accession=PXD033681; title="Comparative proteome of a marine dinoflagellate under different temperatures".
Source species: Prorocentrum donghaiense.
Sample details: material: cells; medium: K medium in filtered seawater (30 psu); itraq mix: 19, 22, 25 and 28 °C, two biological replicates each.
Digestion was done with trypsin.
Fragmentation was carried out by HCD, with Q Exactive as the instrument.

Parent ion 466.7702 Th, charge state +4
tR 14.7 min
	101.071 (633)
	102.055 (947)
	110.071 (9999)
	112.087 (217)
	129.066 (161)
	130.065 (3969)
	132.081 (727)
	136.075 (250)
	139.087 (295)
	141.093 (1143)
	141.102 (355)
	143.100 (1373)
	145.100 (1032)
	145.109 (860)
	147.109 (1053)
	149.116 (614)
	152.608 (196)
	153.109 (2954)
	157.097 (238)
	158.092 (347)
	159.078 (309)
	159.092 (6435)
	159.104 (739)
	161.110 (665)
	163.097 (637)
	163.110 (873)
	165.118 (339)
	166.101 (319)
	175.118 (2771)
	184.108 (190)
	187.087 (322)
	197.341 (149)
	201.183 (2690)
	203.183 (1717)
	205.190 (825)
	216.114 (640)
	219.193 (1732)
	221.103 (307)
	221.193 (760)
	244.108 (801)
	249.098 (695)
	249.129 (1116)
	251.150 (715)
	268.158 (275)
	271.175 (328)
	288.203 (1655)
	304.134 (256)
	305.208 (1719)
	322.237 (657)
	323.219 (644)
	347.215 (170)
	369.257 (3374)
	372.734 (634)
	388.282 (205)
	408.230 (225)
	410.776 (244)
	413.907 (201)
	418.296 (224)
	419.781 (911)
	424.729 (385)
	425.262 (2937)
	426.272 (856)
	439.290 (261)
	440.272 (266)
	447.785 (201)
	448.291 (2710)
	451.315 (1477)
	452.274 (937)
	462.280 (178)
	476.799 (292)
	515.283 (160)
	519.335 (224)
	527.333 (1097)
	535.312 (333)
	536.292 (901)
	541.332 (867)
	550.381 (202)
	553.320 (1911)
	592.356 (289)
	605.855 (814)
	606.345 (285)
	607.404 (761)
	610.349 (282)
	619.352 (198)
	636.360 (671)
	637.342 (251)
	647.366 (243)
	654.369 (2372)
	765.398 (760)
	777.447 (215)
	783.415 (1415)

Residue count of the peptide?
Peptide length = 10 residues.

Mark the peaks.
175.12 (y1); 288.20 (y2); 425.26 (y3); 553.32 (y4); 654.37 (y5); 783.42 (y6); 369.26 (b1++); 419.78 (b2++); 448.29 (b3++); 541.33 (b4++); 605.86 (b5++); 158.09 (y1-NH3); 271.18 (y2-NH3); 408.23 (y3-NH3); 535.31 (y4-H2O); 536.29 (y4-NH3); 636.36 (y5-H2O); 637.34 (y5-NH3); 765.40 (y6-H2O); 410.78 (b2-H2O++); 439.29 (b3-H2O++); 647.37 (b6-H2O++); 159.08 (internal TG); 216.11 (internal GW-CO); 244.11 (internal GW); 251.15 (internal HL); 101.07 (immonium Q); 102.06 (immonium E); 110.07 (immonium H); 112.09 (immonium R-NH3); 159.09 (immonium W)

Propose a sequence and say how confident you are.
(itraq8)-K(itraq8)TGWETQHLR
P(correct): 99%